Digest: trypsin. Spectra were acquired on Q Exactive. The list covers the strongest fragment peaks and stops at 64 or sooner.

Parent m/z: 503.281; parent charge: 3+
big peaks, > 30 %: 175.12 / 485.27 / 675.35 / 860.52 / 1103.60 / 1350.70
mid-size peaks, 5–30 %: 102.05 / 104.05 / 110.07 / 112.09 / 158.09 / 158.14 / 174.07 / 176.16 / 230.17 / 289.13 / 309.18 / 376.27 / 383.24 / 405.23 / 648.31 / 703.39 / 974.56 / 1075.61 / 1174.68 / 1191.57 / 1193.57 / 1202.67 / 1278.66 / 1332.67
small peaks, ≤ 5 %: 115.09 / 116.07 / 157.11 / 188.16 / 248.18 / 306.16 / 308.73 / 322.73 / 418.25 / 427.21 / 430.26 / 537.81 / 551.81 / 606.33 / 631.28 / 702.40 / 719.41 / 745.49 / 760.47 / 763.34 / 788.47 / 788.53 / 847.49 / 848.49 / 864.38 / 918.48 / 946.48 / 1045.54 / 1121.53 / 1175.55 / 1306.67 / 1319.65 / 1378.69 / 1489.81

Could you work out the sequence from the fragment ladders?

Precursor m/z 503.281 at 3+ works out to 1506.821 Da neutral mass.

y series, C-terminal residue first, counted from water plus a proton (19.018):
y1 175.12: +156.10 = R
y2 306.16: +131.04 = M
y3 405.23: +99.07 = V
y5 648.31: +243.08 = a gap that may be D + Q, or E + N (this step gives no order)
y6 763.34: +115.03 = D
y7 864.38: +101.04 = T
Step from the final y ion to the whole peptide (MH+): 643.45 = a gap that may be G + K(+229.16), after taking off the terminal +229.16 (this step gives no order)

Here is the b series, read from the N-terminus and starting from a proton (1.007):
b? 745.49: +744.48 = an open gap
b? 860.52: +115.03 = D
b? 974.56: +114.04 = N
b? 1103.60: +129.04 = E
b? 1202.67: +99.07 = V
From: last b ion; to: whole peptide (MH+ - H2O); difference: 287.15 = a gap that may be M + R (this step gives no order)

Combined: {643.45}TDNEVMR. These steps give only the mass of each gap.

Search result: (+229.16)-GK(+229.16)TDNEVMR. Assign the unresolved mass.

643.45 Da is (+229.16)-GK(+229.16), whose residues add up to 643.442.
The peptide's calculated mass is 1506.823 Da.

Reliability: very strong
Identified fragments: b6 (1103.60) | y1 (175.12) | b4 (860.52) | a6 (1075.61) | y5 (648.31) | tag ion (230.17) | b7 (1202.67) | b5 (974.56) | a7 (1174.68) | y3 (405.23) | y1-NH3 (158.09) | immonium M (104.05) | y2-NH3 (289.13) | immonium R-NH3 (112.09) | immonium E (102.05) | y2 (306.16) | y7 (864.38) | b2²⁺ (322.73) | y6 (763.34) | b3 (745.49) | y5-NH3 (631.28) | y1-H2O (157.11)